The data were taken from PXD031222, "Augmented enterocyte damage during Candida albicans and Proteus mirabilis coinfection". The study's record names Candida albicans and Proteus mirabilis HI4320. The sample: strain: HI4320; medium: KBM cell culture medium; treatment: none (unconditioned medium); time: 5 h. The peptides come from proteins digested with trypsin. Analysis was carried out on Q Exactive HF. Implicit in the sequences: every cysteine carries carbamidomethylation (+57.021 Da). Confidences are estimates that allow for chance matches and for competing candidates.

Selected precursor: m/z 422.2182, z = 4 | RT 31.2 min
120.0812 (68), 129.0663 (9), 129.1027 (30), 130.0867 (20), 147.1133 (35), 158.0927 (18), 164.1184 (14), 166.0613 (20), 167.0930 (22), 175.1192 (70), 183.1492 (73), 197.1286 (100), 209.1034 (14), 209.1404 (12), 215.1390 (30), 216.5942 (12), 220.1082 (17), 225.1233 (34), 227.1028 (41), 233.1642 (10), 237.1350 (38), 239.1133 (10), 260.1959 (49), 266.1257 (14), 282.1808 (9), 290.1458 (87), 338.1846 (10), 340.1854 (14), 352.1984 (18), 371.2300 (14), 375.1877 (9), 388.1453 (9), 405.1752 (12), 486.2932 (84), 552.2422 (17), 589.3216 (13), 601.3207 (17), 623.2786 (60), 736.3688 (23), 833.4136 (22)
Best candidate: VHTLHAGHPIAFDDR (near certain)
Calculated mass: 1684.8434 Da
Protein match: Pseudouridine synthase (rluC, B4ETC1)
Location: 245-259
Taxon: Proteus mirabilis
Measured neutral mass: 1684.844 Da
Order not fixed by the main ion series: V1-H2, L4-H8
Peaks accounted for:
290.1458,y2+
175.1192,y1+
120.0812,F immonium
623.2786,y5+
237.1350,b2+
736.3688,y6+
833.4136,y7+
158.0927,y1-NH3+
352.1984,int(HTL)
552.2422,y4+
266.1257,int(HAG)
209.1404,a2+
405.1752,y3+
338.1846,b3+
282.1808,int(PIA)
388.1453,y3-NH3+